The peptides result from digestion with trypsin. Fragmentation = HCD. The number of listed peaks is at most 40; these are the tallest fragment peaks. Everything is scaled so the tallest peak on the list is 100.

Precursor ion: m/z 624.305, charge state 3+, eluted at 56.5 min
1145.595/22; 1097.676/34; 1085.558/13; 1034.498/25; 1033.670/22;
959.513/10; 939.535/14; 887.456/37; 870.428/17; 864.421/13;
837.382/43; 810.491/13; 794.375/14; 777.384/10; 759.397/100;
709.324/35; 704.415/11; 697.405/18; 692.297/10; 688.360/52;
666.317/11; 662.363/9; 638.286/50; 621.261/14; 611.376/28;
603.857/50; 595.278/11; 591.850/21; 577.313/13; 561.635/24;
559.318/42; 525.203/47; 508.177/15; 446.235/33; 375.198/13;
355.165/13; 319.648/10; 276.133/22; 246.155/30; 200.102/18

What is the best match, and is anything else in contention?
* (carb)-HSQEIAQFQAELAEAR - almost certain

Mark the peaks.
759.397 (y7), 688.360 (y6), 638.286 (b5), 525.203 (b4), 837.382 (b7), 559.318 (y5), 887.456 (y8), 709.324 (b6), 446.235 (y4), 246.155 (y2), 276.133 (QF internal), 200.102 (AQ internal), 870.428 (y8-NH3), 508.177 (b4-NH3), 621.261 (b5-NH3), 355.165 (b6++), 375.198 (y3), 692.297 (b6-NH3), 319.648 (b5++)

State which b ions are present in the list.
b4, b5, b6 and b7.

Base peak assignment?
The identity of the m/z 759.397 peak is y7: the last 7 residues (AELAEAR), charge 1+.

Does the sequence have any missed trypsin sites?
Zero.